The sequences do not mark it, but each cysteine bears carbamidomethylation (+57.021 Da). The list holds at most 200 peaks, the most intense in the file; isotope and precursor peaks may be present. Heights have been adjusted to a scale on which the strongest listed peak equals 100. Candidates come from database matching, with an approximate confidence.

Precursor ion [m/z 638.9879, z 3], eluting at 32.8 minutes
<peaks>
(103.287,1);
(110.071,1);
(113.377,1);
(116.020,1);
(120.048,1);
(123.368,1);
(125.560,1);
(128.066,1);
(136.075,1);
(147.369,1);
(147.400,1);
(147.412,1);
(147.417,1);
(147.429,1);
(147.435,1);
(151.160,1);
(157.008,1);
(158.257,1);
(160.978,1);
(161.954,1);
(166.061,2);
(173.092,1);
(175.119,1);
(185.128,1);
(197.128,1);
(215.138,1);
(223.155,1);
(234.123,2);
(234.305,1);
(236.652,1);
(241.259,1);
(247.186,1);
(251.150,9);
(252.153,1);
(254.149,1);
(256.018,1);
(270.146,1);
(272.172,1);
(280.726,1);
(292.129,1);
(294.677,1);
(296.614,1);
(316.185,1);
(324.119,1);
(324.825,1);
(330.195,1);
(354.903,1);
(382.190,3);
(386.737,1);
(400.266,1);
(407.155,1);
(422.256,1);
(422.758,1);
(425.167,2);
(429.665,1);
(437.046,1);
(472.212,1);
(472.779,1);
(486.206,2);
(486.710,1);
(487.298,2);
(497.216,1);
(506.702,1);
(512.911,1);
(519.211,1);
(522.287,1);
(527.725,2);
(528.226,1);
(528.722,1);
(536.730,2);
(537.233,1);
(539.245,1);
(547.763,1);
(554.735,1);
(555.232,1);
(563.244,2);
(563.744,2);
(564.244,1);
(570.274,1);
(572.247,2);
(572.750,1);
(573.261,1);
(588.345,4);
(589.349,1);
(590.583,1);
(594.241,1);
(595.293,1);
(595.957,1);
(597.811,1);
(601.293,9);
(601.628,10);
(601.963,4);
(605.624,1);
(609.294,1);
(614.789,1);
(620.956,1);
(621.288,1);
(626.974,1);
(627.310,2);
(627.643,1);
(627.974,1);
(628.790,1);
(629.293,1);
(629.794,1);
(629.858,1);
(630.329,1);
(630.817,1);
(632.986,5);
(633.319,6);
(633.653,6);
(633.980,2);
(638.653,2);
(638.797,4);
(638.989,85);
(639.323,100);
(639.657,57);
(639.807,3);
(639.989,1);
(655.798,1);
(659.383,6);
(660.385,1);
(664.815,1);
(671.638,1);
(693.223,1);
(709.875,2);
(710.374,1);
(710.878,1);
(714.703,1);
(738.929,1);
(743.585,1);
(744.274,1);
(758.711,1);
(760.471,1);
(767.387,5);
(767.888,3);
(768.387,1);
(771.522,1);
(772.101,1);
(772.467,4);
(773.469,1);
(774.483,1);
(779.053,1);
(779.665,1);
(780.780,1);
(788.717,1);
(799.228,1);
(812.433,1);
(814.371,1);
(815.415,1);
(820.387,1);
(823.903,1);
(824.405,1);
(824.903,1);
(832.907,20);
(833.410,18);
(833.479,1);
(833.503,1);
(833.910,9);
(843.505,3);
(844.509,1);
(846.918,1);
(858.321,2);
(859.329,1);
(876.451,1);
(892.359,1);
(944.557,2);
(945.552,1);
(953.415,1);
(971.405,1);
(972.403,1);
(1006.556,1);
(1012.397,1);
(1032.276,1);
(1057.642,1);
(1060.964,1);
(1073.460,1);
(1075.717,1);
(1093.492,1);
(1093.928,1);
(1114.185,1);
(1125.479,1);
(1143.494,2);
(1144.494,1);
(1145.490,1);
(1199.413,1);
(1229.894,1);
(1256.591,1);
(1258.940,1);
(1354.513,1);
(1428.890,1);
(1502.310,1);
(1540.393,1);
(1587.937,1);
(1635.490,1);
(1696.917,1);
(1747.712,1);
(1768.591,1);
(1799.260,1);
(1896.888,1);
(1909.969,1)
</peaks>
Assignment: IHMDCSNLTALATSKPR
Confidence: 99%
Monoisotopic mass: 1913.9452 Da; Matched intensity: 86%
Identified fragments:
- 639.323: precursor(3+)+i
- 638.989: precursor(3+)
- 639.657: precursor(3+)+2i
- 832.907: y15(2+)
- 833.410: y15(2+)+i
- 601.628: y16(3+)+i
- 601.293: y16(3+)
- 833.910: y15(2+)+2i
- 251.150: b2
- 659.383: y6
- 633.653: precursor-H2O(3+)+2i
- 633.319: precursor-H2O(3+)+i
- 767.387: y14(2+)
- 632.986: precursor-H2O(3+)
- 588.345: y5
- 601.963: y16(3+)+2i
- 772.467: y7
- 843.505: y8
- 767.888: y14(2+)+i
- 382.190: b3
- 527.725: b9-H2O(2+)
- 563.744: b10-H2O(2+)+i
- 536.730: b9(2+)
- 563.244: b10-H2O(2+)
- 944.557: y9
- 572.247: b10(2+)
- 487.298: y4
- 858.321: b7
- 1143.494: b10
- 709.875: y13(2+)
- 486.206: b8(2+)
- 386.737: y7(2+)
- 537.233: b9(2+)+i
- 639.989: precursor(3+)+3i
- 528.226: b9-H2O(2+)+i
- 971.405: b8
- 768.387: y14(2+)+2i
- 844.509: y8+i
- 589.349: y5+i
- 660.385: y6+i
- 422.256: y8(2+)
- 710.374: y13(2+)+i
- 628.790: b11(2+)
- 429.665: b7(2+)
- 823.903: y15-H2O(2+)
- 223.155: a2
- 773.469: y7+i
- 294.677: y5(2+)
- 472.779: y9(2+)
- 945.552: y9+i
- 272.172: y2
- 859.329: b7+i
- 486.710: b8(2+)+i
- 175.119: y1
- 252.153: b2+i
- 629.293: b11(2+)+i
- 330.195: y6(2+)
- 824.405: y15-H2O(2+)+i
- 1125.479: b10-H2O
- 400.266: y3
- 215.138: LT internal
- 1144.494: b10+i
- 629.858: y12(2+)
- 629.794: b11(2+)+2i
- 572.750: b10(2+)+i
- 422.758: y8(2+)+i
- 972.403: b8+i
- 528.722: b9-H2O(2+)+2i
- 185.128: AL internal
- 497.216: b4
- 1057.642: y10
- 824.903: y15-H2O(2+)+2i
- 564.244: b10-H2O(2+)+2i
- 655.798: b12-NH3(2+)
- 110.071: imm(H)
- 744.274: b6
- 710.878: y13(2+)+2i
- 1145.490: b10+2i
- 197.128: LT-H2O internal
- 173.092: TA internal

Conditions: Sample conditions: run type: standard. The peptide ions were fragmented by HCD. The peptides are synthetic standards.